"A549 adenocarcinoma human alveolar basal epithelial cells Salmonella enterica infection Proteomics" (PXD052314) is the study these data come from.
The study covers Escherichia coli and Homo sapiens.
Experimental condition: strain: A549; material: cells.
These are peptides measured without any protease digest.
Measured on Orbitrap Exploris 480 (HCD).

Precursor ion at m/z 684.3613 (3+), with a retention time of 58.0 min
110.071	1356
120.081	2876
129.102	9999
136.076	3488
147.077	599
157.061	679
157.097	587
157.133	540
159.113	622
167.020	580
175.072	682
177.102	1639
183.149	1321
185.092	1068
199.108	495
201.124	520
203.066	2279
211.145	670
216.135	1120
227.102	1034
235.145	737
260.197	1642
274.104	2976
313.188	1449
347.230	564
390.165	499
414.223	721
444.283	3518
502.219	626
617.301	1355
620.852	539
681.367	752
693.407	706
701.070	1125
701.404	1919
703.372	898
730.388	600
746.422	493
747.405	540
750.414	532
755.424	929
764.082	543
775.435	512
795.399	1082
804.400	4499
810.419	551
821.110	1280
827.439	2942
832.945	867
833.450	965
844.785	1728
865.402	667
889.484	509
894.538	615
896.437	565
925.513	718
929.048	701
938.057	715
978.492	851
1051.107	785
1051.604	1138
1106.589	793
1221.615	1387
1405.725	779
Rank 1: SDALDKIRYESLTDPSKL (0.90)
PTMs: none | Chemical formula: C89H147N23O32 | Calculated monoisotopic mass: 2050.0582 Da | Precursor error: +1.9 ppm | Cleavages seen: 7 of 17 | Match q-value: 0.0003 | Measured neutral mass: 2050.062 Da | Order taken from the database: S1-D2, K6-D14, K17-L18
Interpreted peaks:
260.197 → y2
347.230 → y3
444.283 → y4
775.435 → y13(2+)
832.945 → y14(2+)
889.484 → y15(2+)
203.066 → b2
274.104 → b3
502.219 → b5
804.400 → b14(2+)
896.437 → b16(2+)
755.424 → y7-H2O
795.399 → b14-H2O(2+)
175.072 → a2
313.188 → internal-PSK
136.076 → immonium Y
833.450 → y14(2+) M+1